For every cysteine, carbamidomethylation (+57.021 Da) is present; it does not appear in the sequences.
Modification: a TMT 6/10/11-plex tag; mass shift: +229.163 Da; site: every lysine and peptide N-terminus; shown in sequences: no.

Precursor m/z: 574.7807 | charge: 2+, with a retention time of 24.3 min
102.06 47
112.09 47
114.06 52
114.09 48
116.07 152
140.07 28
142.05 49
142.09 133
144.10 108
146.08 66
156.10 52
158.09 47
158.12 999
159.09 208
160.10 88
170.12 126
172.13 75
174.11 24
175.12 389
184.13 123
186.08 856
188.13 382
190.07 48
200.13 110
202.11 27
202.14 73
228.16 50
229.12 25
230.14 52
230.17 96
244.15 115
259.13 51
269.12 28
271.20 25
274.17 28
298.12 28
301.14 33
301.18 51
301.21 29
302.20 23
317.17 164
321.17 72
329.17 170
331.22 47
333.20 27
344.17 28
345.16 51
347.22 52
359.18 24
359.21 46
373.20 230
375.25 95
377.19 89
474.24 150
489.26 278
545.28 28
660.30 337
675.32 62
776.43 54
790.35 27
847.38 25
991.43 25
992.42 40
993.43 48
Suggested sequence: EDADWQR
Match confidence: 0.90
Not ruled out: nothing close
Modified residues: only the fixed ones
Molecular formula: C46[13C]4H74N13[15N]O17
Calculated mass: 1147.5461 Da
Source protein: Junction-mediating and -regulatory protein (Jmy, Q9QXM1)
Protein positions: 412-418
Order not shown by the fragments: W5-Q6
Fragment matches: y1 (175.12), y3 (489.26), y5 (675.32), y6 (790.35), b1 (359.21), b2 (474.24), b3 (545.28), b4 (660.30), y1-NH3 (158.09), a1 (331.22), imm. E (102.06), imm. R-NH3 (112.09), imm. W (159.09), whole tag (230.17)

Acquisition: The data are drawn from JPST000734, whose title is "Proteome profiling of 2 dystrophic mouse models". Species: Mus musculus. Sample conditions: strain: C57BL/6 background; material: tibialis anterior muscle; health: mixed: healthy and Duchenne muscular dystrophy models; time: 16 weeks of age; multiplexed genotypes: wild type, mdx, mdx52 (3 mice each); fraction: IEF fraction 10. Protein digestion was performed with trypsin. Fragmentation: HCD; instrument: Q Exactive.